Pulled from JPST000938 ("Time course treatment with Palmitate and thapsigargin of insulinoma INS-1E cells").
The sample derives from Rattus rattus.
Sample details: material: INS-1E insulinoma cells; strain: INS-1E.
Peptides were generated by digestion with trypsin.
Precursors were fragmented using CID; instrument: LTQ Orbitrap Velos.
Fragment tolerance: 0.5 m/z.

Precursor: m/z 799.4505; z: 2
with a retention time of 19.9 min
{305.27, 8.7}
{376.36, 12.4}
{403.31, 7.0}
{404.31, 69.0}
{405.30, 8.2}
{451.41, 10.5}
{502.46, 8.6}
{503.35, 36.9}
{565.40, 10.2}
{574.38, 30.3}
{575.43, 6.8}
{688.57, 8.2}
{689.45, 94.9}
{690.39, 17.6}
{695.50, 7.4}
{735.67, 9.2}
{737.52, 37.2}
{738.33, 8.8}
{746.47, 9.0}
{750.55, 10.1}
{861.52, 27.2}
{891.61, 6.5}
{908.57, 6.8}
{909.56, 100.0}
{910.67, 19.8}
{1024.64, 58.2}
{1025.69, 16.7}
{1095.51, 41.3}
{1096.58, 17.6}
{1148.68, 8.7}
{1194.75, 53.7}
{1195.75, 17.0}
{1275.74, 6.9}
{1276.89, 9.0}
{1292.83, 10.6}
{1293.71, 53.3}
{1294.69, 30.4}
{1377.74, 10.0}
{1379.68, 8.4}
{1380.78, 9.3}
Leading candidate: (+304.21)-VVAN(+0.98)GDTANK(+304.21)
Estimated probability: 0.99
Theoretical neutral mass: 1596.8933 Da
Error: -4.3 ppm
Intensity explained: 77%
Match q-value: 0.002
Observed mass: 1596.886 Da
Order not fixed by the main ion series: T7-A8
Peaks accounted for: a1 = 376.36; b1 = 404.31; b1+i = 405.30; y1 = 451.41; b2 = 503.35; y2 = 565.40; b3 = 574.38; b3+i = 575.43; b4 = 689.45; b4+i = 690.39; y4 = 737.52; y4+i = 738.33; b5 = 746.47; b6 = 861.52; y6-18 = 891.61; y6 = 909.56; y6+i = 910.67; y7 = 1024.64; y7+i = 1025.69; y8 = 1095.51; y8+i = 1096.58; y9 = 1194.75; y9+i = 1195.75